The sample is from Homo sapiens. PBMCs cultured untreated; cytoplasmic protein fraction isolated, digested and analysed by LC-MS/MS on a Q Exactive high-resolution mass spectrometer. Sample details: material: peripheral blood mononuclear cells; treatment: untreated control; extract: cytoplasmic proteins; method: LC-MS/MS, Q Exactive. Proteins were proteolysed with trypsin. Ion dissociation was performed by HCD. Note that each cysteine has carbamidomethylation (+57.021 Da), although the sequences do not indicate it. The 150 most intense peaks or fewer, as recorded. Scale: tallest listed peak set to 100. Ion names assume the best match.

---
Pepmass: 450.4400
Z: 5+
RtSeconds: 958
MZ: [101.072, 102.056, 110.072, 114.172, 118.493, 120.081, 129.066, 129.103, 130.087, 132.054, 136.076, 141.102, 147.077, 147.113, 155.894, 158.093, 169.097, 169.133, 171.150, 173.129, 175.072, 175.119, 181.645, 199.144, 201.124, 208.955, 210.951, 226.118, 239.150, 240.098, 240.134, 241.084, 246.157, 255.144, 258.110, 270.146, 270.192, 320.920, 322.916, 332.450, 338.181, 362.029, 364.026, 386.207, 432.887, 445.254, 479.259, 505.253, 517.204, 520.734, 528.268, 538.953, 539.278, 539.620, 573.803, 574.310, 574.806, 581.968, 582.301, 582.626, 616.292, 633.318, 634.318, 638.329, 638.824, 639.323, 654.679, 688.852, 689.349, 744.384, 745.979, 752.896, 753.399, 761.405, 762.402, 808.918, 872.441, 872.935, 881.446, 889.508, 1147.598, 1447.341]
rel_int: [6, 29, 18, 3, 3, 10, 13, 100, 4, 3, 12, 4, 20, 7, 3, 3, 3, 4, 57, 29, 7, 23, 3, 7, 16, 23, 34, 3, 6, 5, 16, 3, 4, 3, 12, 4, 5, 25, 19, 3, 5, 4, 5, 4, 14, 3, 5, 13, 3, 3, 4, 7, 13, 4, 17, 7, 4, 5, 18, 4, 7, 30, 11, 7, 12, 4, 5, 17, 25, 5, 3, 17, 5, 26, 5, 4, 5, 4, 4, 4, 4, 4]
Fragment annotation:
175.119,y1 +R
246.157,y2 +A
505.253,y4 +QM
633.318,y5 +Q
761.405,y6 +K
889.508,y7 +K
445.254,y7^2
573.803,y10^2 +GAE
638.329,y11^2 +E
688.852,y12^2 +T
752.896,y13^2 +K
881.446,y15^2 +EQ
654.679,y17^3 +SI
199.144,b2 +VV
538.953,b15^3
158.093,y1-17
616.292,y5-17
744.384,y6-17
872.441,y15-18^2
171.150,a2
240.098,int EGA-18
258.110,int EGA
386.207,int EQK
101.072,Imm-Q
102.056,Imm-E
574.310,y10^2+i
574.806,y10^2+2i
634.318,y5+i
638.824,y11^2+i
639.323,y11^2+2i
689.349,y12^2+i
753.399,y13^2+i
762.402,y6+i
Proposed peptide: VVSSIEQKTEGAEKKQQMAR picked at isotope +1
Match probability: 0.90
Mods: none | Calculated monoisotopic mass: 2246.1689 Da | Share of listed intensity explained: 43% | Backbone bonds with an ion: 13 of 19 | Organism: Homo sapiens